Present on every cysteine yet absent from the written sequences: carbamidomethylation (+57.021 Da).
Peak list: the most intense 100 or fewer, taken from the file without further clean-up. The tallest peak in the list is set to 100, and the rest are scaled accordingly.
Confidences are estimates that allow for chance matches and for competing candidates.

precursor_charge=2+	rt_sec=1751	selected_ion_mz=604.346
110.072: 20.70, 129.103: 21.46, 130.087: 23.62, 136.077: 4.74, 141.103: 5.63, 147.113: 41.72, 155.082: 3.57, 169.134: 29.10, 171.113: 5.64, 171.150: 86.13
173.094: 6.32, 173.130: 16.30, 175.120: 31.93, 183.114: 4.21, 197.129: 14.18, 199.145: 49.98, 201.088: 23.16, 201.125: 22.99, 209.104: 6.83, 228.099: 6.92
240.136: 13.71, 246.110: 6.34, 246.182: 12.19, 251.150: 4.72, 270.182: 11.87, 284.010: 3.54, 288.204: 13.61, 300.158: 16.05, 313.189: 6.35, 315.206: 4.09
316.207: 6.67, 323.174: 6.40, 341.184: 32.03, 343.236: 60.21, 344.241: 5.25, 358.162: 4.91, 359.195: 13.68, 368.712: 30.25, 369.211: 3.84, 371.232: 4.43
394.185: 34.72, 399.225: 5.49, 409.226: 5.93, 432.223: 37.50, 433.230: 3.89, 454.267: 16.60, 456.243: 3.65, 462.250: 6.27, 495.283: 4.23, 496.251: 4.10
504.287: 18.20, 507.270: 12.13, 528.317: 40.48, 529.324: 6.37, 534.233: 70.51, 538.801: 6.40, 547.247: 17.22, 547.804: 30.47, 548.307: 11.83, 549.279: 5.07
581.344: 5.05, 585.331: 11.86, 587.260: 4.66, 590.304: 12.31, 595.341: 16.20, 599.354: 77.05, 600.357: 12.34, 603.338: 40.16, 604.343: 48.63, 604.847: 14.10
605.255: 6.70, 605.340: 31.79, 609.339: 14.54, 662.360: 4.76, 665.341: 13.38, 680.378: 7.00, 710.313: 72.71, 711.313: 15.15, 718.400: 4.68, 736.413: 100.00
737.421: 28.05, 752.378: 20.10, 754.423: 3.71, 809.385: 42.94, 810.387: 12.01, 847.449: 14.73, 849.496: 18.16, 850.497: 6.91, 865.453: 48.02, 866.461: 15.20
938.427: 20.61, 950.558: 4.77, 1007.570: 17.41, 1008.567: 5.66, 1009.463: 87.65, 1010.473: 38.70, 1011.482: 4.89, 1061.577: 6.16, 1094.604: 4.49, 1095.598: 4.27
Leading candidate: LSGTIHAGQPVK
Est. probability: 99%
Molecular formula: C53H90N16O16; Calculated monoisotopic mass: 1206.6721 Da; Matched intensity: 53%; Cleavages seen: 10 of 11; Precursor neutral mass: 1206.677 Da
Annotated peaks: imm. H at 110.07 | y1-18 at 129.10 | y1-17 at 130.09 | y1 at 147.11 | PV-28 internal at 169.13 | a2 at 173.13 | b2-18 at 183.11 | PV internal at 197.13 | b2 at 201.13 | HA internal at 209.10 | SGT-18 internal at 228.10 | b3-18 at 240.14 | SGT internal at 246.11 | y2 at 246.18 | IH internal at 251.15 | b4-18 at 341.18 | y3 at 343.24 | y3 M+1 at 344.24 | b4 at 359.20 | y7(2+) at 368.71 | y7(2+) M+1 at 369.21 | HAGQ internal at 394.19 | b5-18 at 454.27 | y10-18(2+) at 495.28 | y10(2+) at 504.29 | y5 at 528.32 | y5 M+1 at 529.32 | y11-18(2+) at 538.80 | y11(2+) at 547.80 | y11(2+) M+1 at 548.31 | a6 at 581.34 | precursor-18(2+) at 595.34 | y6 at 599.35 | y6 M+1 at 600.36 | precursor(2+) at 604.34 | precursor(2+) M+1 at 604.85 | b6 at 609.34 | b7-18 at 662.36 | b7 at 680.38 | y7 at 736.41 | y7 M+1 at 737.42 | b9-18 at 847.45 | y8 at 849.50 | y8 M+1 at 850.50 | b9 at 865.45 | b9 M+1 at 866.46 | y9 at 950.56 | y10 at 1007.57 | y10 M+1 at 1008.57 | b11 at 1061.58 | y11 at 1094.60 | y11 M+1 at 1095.60

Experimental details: Derived from Homo sapiens. The method of fragmentation was HCD.